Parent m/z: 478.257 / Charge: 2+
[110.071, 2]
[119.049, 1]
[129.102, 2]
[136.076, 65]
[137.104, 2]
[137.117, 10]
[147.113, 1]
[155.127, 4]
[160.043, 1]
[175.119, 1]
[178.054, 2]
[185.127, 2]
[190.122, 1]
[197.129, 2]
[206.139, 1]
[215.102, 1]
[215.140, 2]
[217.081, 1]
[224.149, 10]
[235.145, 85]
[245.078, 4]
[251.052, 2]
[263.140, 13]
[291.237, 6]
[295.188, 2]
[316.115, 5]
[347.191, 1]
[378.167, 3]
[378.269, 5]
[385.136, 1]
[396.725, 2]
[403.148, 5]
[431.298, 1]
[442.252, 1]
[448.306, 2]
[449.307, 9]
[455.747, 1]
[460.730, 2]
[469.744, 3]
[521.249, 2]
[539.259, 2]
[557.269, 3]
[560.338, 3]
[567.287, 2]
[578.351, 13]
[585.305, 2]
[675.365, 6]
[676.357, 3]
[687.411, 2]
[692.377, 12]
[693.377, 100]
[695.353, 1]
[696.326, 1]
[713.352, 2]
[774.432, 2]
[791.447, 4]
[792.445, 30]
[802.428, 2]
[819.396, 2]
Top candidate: YVDEASK[Label:13C(6)15N(2)]K[Label:13C(6)15N(2)] (0.99)
Modified residues: a heavy SILAC label on K7 and a heavy SILAC label on K8; Elemental formula: C29[13C]12H66N6[15N]4O15; Monoisotopic mass: 954.4993 Da; From protein: Small ribosomal subunit protein uS9 (RPS16, P62249); Residues: 99-106; Taxon: Homo sapiens; Measured neutral mass: 954.499 Da
What each peak is: [(693.377, "y(6)+"), (235.145, "a(2)+"), (136.076, "Y immonium"), (792.445, "y(7)+"), (578.351, "y(5)+"), (263.140, "b(2)+"), (137.117, "y(1)-H2O+"), (224.149, "int(SK[Label:13C(6)15N(2)])"), (449.307, "y(4)+"), (291.237, "y(2)+"), (675.365, "y(6)-H2O+"), (378.269, "y(3)+"), (316.115, "int(DEA)"), (403.148, "int(DEAS)"), (245.078, "int(DE)"), (155.127, "y(1)+"), (378.167, "b(3)+"), (560.338, "y(5)-H2O+"), (469.744, "p-NH3++"), (676.357, "y(6)-NH3+"), (396.725, "y(7)++"), (774.432, "y(7)-H2O+"), (295.188, "int(ASK[Label:13C(6)15N(2)])"), (217.081, "int(DE-CO)"), (347.191, "y(6)++"), (206.139, "int(SK[Label:13C(6)15N(2)]-H2O)"), (215.102, "int(VD)"), (431.298, "y(4)-H2O+")]

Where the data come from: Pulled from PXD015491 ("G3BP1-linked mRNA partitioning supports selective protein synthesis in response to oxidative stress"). The specimen is from Homo sapiens. Sample details: strain: PC-3; material: cells; extract: streptavidin pull-down of APEX-biotinylated proteins; silac mix: light empty-vector APEX control and heavy APEX-G3BP1. Digest: trypsin. The fragmentation method was HCD, and the measurements were made on Orbitrap Fusion Lumos.